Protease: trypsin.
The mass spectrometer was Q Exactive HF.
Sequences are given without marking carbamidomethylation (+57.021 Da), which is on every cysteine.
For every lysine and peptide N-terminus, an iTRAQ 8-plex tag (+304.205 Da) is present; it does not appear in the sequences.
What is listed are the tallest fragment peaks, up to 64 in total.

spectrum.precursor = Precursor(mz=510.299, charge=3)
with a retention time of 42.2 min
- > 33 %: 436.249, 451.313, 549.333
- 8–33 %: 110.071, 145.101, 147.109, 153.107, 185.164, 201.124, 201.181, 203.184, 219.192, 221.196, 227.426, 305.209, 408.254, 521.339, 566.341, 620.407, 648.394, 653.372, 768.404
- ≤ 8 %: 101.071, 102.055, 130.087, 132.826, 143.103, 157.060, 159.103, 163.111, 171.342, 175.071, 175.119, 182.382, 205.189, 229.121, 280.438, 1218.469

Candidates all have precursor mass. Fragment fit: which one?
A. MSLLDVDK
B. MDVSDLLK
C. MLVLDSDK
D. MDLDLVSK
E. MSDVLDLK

Best fit: C
For the b and y ions, the match counts are 3 for A, 2 for B, 7 for C, 2 for D and 2 for E.

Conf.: 99%
What each peak is: 305.21 is tag ion, 408.25 is a1, 436.25 is b1, 451.31 is y1, 521.34 is a2, 549.33 is b2, 566.34 is y2, 620.41 is a3, 648.39 is b3, 653.37 is y3, 768.40 is y4